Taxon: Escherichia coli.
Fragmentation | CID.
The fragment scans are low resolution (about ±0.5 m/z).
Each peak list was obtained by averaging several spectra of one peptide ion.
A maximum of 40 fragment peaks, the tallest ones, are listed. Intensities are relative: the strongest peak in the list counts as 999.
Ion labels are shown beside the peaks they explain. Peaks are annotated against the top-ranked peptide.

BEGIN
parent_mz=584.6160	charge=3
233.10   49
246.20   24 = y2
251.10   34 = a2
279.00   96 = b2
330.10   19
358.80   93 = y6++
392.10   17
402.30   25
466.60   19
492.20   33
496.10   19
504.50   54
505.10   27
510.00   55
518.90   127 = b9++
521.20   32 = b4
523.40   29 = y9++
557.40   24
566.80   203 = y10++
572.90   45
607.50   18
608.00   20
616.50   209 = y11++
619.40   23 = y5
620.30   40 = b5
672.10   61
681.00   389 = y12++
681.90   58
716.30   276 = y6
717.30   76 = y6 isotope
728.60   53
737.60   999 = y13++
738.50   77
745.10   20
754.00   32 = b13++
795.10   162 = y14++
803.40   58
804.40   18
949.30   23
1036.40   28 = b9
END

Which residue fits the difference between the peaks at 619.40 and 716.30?
It works out to 96.90, which fits proline (P) (residue mass 97.05).

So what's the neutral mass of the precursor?
With 1.00728 as the proton mass, (m/z − 1.00728) × 3 = 1750.826 Da.

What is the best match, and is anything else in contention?
YDIEVSNKSPDEEVK
Probability: 99%

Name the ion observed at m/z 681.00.
The peak at m/z 681.00 is assigned to y12++, which represents the last 12 residues (EVSNKSPDEEVK), charge 2+.

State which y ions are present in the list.
y2, y5, y6, y9, y10, y11, y12, y13 and y14.

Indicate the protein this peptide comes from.
Putative HTH-type transcriptional regulator YkgA (ykgA, P77601), residues 156 to 170.